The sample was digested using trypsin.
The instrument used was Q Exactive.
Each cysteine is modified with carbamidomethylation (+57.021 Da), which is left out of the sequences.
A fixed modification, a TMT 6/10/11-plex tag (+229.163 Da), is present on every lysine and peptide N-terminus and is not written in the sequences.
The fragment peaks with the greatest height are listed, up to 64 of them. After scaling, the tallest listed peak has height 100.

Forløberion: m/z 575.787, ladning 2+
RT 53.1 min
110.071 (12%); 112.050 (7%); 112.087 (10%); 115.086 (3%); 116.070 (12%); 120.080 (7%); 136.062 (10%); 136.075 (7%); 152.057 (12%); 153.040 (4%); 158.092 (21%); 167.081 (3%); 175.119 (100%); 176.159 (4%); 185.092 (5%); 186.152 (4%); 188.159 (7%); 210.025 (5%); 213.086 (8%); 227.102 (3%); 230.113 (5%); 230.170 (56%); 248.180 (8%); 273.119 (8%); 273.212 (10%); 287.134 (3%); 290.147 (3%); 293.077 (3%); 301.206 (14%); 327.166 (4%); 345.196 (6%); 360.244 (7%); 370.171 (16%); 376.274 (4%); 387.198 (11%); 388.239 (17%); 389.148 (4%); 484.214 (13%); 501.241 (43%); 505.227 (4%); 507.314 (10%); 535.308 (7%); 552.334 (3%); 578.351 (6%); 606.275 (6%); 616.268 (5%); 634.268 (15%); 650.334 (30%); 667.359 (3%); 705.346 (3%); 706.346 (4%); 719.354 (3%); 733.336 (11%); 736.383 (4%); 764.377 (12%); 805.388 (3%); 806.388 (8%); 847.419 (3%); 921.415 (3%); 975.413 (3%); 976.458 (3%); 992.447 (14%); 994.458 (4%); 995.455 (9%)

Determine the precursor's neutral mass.
The calculation (m/z − 1.00728) × 2 returns 1149.559 Da.

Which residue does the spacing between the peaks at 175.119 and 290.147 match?
Between the peaks lies a gap of 115.028, matching aspartate (D), for which the residue mass is 115.027.

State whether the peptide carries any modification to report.
Yes, the following: deamidation on N4.

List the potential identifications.
ASFN[Deamidated]NPDR - confident, 99%

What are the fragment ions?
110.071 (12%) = ?; 112.050 (7%) = ?; 112.087 (10%) = R-NH3 immonium; 115.086 (3%) = ?; 116.070 (12%) = ?; 120.080 (7%) = F immonium; 136.062 (10%) = ?; 136.075 (7%) = ?; 152.057 (12%) = ?; 153.040 (4%) = ?; 158.092 (21%) = y1-NH3+; 167.081 (3%) = ?; 175.119 (100%) = y1+; 176.159 (4%) = ?; 185.092 (5%) = internal PD-CO; 186.152 (4%) = ?; 188.159 (7%) = ?; 210.025 (5%) = ?; 213.086 (8%) = internal PD; 227.102 (3%) = ?; 230.113 (5%) = ?; 230.170 (56%) = cleaved tag; 248.180 (8%) = ?; 273.119 (8%) = y2-NH3+; 273.212 (10%) = a1+; 287.134 (3%) = ?; 290.147 (3%) = y2+; 293.077 (3%) = ?; 301.206 (14%) = b1+; 327.166 (4%) = ?; 345.196 (6%) = ?; 360.244 (7%) = a2+; 370.171 (16%) = y3-NH3+; 376.274 (4%) = ?; 387.198 (11%) = y3+; 388.239 (17%) = b2+; 389.148 (4%) = ?; 484.214 (13%) = y4-NH3+; 501.241 (43%) = y4+; 505.227 (4%) = ?; 507.314 (10%) = a3+; 535.308 (7%) = b3+; 552.334 (3%) = ?; 578.351 (6%) = ?; 606.275 (6%) = ?; 616.268 (5%) = y5+; 634.268 (15%) = ?; 650.334 (30%) = b4+; 667.359 (3%) = ?; 705.346 (3%) = ?; 706.346 (4%) = ?; 719.354 (3%) = ?; 733.336 (11%) = ?; 736.383 (4%) = a5+; 764.377 (12%) = b5+; 805.388 (3%) = ?; 806.388 (8%) = ?; 847.419 (3%) = ?; 921.415 (3%) = ?; 975.413 (3%) = ?; 976.458 (3%) = b7+; 992.447 (14%) = ?; 994.458 (4%) = ?; 995.455 (9%) = ?

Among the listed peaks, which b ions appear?
b1, b2, b3, b4, b5 and b7.

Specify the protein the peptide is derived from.
UV excision repair protein RAD23 homolog B (RAD23B, P54727), residues 213 to 220.

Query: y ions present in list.
y1, y2, y3, y4 and y5.